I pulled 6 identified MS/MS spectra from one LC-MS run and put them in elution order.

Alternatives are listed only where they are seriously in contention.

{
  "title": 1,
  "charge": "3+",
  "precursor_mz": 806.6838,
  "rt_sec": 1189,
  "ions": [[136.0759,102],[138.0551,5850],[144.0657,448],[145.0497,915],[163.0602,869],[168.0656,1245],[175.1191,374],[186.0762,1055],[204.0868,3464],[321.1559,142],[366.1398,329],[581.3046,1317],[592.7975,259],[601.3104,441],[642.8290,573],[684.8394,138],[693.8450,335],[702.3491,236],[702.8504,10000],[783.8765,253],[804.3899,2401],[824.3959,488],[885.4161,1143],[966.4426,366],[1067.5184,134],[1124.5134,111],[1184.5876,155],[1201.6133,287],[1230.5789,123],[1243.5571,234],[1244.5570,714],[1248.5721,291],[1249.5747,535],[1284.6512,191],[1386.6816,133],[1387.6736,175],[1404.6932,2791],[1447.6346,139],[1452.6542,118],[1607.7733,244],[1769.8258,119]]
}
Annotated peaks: imm Y (136.08), oxonium HexNAc fragment (138.06), oxonium HexNAc fragment (144.07), oxonium HexNAc-2H2O (168.07), y1 (175.12), oxonium HexNAc-H2O (186.08), oxonium HexNAc (204.09), y2-NH3 (321.16), oxonium HexHexNAc (366.14), y5 (581.30), Y0++ (601.31), Y1++ (702.85), Y2++ (804.39), Y3++ (885.42), Y4++ (966.44), Y0 (1201.61), Y1 (1404.69), Y2 (1607.77), Y3 (1769.83)
Peptide: (tmtpro)-SN(HexNAc2Hex5)DSGVYR (90%)
Elemental formula: C90[13C]7H157N15[15N]2O53
Calculated mass: 2417.0288 Da
Explained intensity: 82%
Residues whose order the peaks leave open: S1-D3, S4-Y7

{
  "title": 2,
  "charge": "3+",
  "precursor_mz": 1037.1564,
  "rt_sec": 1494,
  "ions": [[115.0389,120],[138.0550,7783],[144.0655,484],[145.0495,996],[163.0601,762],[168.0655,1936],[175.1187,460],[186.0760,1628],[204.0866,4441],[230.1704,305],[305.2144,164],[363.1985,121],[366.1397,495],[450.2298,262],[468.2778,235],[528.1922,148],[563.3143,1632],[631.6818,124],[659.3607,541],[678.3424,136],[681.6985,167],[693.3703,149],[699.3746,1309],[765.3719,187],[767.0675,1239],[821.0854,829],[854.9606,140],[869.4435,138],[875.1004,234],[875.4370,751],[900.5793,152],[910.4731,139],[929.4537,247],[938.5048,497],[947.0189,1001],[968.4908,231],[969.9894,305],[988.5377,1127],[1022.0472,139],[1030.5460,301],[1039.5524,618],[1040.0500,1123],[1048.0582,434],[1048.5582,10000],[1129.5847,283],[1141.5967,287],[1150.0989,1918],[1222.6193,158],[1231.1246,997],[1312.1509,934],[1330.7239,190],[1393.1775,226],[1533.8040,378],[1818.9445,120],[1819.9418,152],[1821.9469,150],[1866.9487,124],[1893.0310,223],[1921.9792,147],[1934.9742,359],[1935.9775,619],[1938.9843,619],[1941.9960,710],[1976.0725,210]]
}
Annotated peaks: oxonium HexNAc fragment (138.06), oxonium HexNAc fragment (144.07), oxonium HexNAc-2H2O (168.07), y1 (175.12), oxonium HexNAc-H2O (186.08), oxonium HexNAc (204.09), cleaved tag (305.21), y3 (363.20), oxonium HexHexNAc (366.14), y4 (450.23), b1 (468.28), oxonium Hex2HexNAc (528.19), y5 (563.31), Y0+++ (631.68), y6 (678.34), Y1+++ (699.37), y7 (765.37), Y2+++ (767.07), Y3+++ (821.09), Y4+++ (875.10), b2 (900.58), Y0++ (947.02), Y1++ (1048.56), Y2++ (1150.10), Y3++ (1231.12), Y4++ (1312.15), b6 (1330.72), Y5++ (1393.18), Y0 (1893.03)
Peptide: (tmtpro)-YK(tmtpro)N(HexNAc2Hex5)NSDISSTR (90%)
Elemental formula: C114[13C]14H211N21[15N]4O62
Calculated mass: 3108.4478 Da
Explained intensity: 74%
Residues whose order the peaks leave open: S9-T10

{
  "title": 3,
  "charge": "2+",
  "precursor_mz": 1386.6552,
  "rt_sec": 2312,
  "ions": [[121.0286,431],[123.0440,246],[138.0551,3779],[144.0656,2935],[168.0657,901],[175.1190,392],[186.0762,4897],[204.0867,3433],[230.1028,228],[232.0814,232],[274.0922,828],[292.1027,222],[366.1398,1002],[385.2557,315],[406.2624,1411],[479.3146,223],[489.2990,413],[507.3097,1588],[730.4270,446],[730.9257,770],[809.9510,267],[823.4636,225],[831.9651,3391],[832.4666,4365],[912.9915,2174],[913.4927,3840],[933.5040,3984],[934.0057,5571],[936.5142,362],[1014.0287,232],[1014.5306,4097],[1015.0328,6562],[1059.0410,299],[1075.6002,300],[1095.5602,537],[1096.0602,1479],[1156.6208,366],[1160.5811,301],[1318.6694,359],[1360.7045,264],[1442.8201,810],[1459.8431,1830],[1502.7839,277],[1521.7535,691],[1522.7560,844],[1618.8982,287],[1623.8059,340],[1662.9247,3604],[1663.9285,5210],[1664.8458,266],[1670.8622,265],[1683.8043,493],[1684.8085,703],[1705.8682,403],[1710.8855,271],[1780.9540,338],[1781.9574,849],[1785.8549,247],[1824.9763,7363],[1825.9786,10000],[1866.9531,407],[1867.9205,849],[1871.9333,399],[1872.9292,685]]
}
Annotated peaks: oxonium HexNAc fragment (138.06), oxonium HexNAc fragment (144.07), oxonium HexNAc-2H2O (168.07), y1 (175.12), oxonium HexNAc-H2O (186.08), oxonium HexNAc (204.09), oxonium NeuAc-H2O (274.09), oxonium NeuAc (292.10), oxonium HexHexNAc (366.14), y3 (385.26), b1 (406.26), a2 (479.31), b2-H2O (489.30), b2 (507.31), Y0++ (730.43), Y0++ M+1 (730.93), Y1++ (831.97), Y1++ M+1 (832.47), y9-NH3 (936.51), b8 (1075.60), Y0 (1459.84), Y1 (1662.92), Y1 M+1 (1663.93)
Peptide: (tmtpro)-TTPPTTATPIR, carrying O-linked sugar of composition HexNAc2Hex2NeuAc2 (+1312.455 Da) at an undetermined site (90%)

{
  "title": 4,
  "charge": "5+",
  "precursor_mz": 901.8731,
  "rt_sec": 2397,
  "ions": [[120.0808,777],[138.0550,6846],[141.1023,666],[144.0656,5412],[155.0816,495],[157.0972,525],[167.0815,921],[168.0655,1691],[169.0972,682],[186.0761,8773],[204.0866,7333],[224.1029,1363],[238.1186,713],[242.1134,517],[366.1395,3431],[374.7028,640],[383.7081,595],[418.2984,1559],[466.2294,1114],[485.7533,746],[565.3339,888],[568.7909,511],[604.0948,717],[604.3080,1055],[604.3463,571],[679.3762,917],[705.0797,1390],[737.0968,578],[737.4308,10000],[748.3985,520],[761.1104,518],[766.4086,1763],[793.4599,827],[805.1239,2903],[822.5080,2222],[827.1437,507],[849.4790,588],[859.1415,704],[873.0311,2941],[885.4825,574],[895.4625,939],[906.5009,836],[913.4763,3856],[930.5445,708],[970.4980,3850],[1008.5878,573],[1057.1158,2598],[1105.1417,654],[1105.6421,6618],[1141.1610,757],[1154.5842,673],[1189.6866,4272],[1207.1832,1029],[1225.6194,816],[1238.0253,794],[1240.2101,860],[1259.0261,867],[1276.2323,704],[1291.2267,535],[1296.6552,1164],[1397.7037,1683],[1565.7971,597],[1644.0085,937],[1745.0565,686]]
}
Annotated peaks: imm F (120.08), oxonium HexNAc fragment (138.06), int. PA-CO (141.10), oxonium HexNAc fragment (144.07), int. GP (155.08), int. GV (157.10), oxonium HexNAc-2H2O (168.07), int. PA (169.10), oxonium HexNAc-H2O (186.08), oxonium HexNAc (204.09), int. GPS-H2O (224.10), int. GPS (242.11), oxonium HexHexNAc (366.14), b1 (418.30), int. PPGVD (466.23), b2 (565.33), b3 (679.38), y14+++ (705.08), y15+++ (737.43), b4-H2O (748.40), y16+++ (761.11), b4 (766.41), y17+++ (793.46), y9++ (822.51), y18+++ (827.14), b5-CH4SO (849.48), y10++ (873.03), a5 (885.48), b5-H2O (895.46), b6-CH4SO (906.50), b5 (913.48), y11++ (930.54), b6 (970.50), y13++ (1008.59), y14++ (1057.12), y15++ (1105.64), y16++ (1141.16), b8 (1154.58), y17++ (1189.69), b9 (1225.62), y18++ (1240.21), Y0+++ (1259.03), b10 (1296.66), b11 (1397.70), b13 (1565.80), y9 (1644.01), y10 (1745.06)
Peptide: (tmtpro)-IM(ox)NSFGPSAATPAPPGVDTPPPSRPEK(tmtpro)K(tmtpro) with O-linked sugar of composition HexNAc2Hex2 (+730.264 Da) (unlocalised) (90%)

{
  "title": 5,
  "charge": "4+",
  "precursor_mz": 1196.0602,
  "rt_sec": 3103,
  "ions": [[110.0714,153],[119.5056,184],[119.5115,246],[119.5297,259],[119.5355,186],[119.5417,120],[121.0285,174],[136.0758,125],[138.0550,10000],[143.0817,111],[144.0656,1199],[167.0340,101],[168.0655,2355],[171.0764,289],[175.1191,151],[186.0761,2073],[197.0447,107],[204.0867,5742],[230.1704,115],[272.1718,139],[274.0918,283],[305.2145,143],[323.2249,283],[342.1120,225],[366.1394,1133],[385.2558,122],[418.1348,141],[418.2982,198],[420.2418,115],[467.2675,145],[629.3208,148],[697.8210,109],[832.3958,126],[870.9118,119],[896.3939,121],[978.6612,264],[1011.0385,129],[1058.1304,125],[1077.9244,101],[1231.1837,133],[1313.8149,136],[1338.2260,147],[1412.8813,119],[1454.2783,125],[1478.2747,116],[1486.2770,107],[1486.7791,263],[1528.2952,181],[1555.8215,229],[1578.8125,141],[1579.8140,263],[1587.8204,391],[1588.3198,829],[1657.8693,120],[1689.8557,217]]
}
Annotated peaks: imm H (110.07), imm Y (136.08), oxonium HexNAc fragment (138.06), oxonium HexNAc fragment (144.07), oxonium HexNAc-2H2O (168.07), oxonium HexNAc-H2O (186.08), oxonium HexNAc (204.09), cleaved tag (305.21), y2 (342.11), oxonium HexHexNAc (366.14), b1 (418.30), b4 (978.66), b7 (1313.81), b8 (1412.88), Y0++ (1486.28), Y0++ M+1 (1486.78), Y1++ (1587.82), Y1++ M+1 (1588.32)
Peptide: (tmtpro)-LAGK(tmtpro)PTHVNVSVVM(ox)AEVDGTC(cam)Y with an N-glycan of about 1810 Da, composition not settled (90%)

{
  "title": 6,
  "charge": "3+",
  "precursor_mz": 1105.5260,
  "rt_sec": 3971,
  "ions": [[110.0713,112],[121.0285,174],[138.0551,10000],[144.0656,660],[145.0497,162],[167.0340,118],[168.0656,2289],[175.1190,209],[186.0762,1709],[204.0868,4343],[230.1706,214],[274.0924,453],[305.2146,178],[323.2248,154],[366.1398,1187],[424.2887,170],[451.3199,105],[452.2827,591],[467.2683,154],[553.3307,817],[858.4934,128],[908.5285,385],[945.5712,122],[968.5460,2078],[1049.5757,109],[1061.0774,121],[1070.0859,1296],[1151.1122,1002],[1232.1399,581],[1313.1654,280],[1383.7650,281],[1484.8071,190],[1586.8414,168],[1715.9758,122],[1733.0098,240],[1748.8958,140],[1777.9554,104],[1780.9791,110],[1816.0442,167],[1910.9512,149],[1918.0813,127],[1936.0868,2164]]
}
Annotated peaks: oxonium HexNAc fragment (138.06), oxonium HexNAc fragment (144.07), oxonium HexNAc-2H2O (168.07), y1 (175.12), oxonium HexNAc-H2O (186.08), oxonium HexNAc (204.09), cleaved tag (305.21), oxonium HexHexNAc (366.14), a1 (424.29), b1 (452.28), b2 (553.33), b6 (945.57), Y1++ (968.55), Y2++ (1070.09), Y3++ (1151.11), Y4++ (1232.14), Y5++ (1313.17), Y0 (1733.01), Y1 (1936.09)
Peptide: (tmtpro)-FTPPVVN(HexNAc3Hex6)VTWLR (90%)
Elemental formula: C137[13C]7H229N21[15N]2O64
Calculated mass: 3313.5547 Da
Explained intensity: 88%
Residues whose order the peaks leave open: P3-V6, N7-L11

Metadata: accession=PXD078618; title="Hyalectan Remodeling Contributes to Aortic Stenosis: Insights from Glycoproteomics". The sample was sourced from Homo sapiens. Conditions of this sample: material: aortic valve leaflet; extract: guanidine HCl extract, glycopeptide enriched (HILIC-Z); multiplexed groups: control valve, noncalcified and calcified regions of diseased valve, pooled reference. The peptides come from proteins digested with trypsin. The measurements used Orbitrap Ascend as the mass spectrometer and HCD for fragmentation.